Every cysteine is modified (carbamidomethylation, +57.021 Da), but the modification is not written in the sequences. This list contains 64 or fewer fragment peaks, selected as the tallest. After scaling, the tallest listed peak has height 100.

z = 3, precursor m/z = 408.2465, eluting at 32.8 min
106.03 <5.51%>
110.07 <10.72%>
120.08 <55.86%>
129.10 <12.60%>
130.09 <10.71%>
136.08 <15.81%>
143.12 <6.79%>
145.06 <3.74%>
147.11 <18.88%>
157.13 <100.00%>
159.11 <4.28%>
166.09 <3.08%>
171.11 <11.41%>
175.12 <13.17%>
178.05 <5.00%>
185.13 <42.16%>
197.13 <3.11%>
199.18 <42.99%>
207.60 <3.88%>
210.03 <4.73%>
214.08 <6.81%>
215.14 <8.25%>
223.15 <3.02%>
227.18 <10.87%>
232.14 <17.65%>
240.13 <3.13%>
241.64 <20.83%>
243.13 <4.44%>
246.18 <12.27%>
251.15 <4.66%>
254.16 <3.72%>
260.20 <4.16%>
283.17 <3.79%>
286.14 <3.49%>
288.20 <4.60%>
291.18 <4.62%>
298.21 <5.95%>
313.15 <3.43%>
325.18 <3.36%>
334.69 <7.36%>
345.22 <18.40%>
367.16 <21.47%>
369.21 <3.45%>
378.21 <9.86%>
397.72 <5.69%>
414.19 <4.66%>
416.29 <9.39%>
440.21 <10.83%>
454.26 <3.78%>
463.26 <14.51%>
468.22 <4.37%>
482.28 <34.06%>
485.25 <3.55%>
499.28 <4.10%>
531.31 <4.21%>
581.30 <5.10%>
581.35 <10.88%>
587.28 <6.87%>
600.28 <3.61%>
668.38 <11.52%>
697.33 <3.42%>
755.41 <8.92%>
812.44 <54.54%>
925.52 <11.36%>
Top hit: AIILGSSVHIGR
Confidence in the match: 99%
Other contenders: nothing close
PTMs: none
Elemental formula: C54H95N17O15
Calculated monoisotopic mass: 1221.7194 Da
Share of listed intensity explained: 63%
Backbone bonds with an ion: 10 of 11
Observed mass: 1221.718 Da
Fragment assignments: a2 157.13, y8 812.44, int(II-CO) 199.18, b2 185.13, y4 482.28, y4++ 241.64, y3 345.22, y2 232.14, y9++ 463.26, y1 175.12, y6 668.38, int(LG) 171.11, y9 925.52, y5 581.35, int(II) 227.18, Imm-H 110.07, y7++ 378.21, y7 755.41, y6++ 334.69, int(LG-CO) 143.12, b3 298.21, y8-H2O++ 397.72, int(HI) 251.15, y5++ 291.18, y9-H2O++ 454.26, int(GS) 145.06, y7-H2O++ 369.21, int(HI-CO) 223.15

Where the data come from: The sample under study is from Macrostomum lignano. Sample details: strain: DV1; material: adhesive footprints. The protein sample was treated with trypsin for digestion. Data were collected with HCD fragmentation on Q Exactive.